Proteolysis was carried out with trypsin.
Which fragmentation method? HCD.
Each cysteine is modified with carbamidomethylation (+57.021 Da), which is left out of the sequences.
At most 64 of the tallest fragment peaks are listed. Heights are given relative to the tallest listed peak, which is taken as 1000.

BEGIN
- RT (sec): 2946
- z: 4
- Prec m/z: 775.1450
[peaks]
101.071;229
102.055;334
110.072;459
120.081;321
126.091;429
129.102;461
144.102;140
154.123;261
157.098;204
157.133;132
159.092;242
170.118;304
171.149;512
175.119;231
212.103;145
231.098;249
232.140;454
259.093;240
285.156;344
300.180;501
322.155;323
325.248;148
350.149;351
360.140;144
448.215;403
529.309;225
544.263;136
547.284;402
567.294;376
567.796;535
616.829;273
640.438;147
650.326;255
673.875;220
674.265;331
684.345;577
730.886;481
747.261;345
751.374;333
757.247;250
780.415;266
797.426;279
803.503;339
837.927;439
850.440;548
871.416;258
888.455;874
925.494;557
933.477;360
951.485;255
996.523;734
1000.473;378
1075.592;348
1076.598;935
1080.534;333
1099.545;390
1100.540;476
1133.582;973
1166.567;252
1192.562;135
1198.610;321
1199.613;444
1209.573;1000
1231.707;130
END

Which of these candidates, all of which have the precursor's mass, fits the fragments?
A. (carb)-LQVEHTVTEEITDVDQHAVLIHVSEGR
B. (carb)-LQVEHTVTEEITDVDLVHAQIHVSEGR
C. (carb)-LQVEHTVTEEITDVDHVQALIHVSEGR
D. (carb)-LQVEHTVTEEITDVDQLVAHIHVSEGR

Option B, (carb)-LQVEHTVTEEITDVDLVHAQIHVSEGR. Matches (b and y ions) = 18 for A, 23 for B, 18 for C and 18 for D.

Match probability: 0.90
Ion assignments:
101.07 → Imm-Q
102.06 → Imm-E
110.07 → Imm-H
129.10 → a1
157.10 → b1
175.12 → y1
231.10 → int TE
232.14 → y2
259.09 → int EE
285.16 → b2
360.14 → int TEE
448.22 → y4
547.28 → y5
567.29 → y10 2+
616.83 → y11 2+
650.33 → b5
684.35 → y6
730.89 → y13 2+
751.37 → b6
780.42 → y14 2+
797.43 → y7
837.93 → y15 2+
850.44 → b7
888.46 → y16 2+
925.49 → y8
951.49 → b8
996.52 → y9
1080.53 → b9
1133.58 → y10
1198.61 → b21-H2O 2+
1209.57 → b10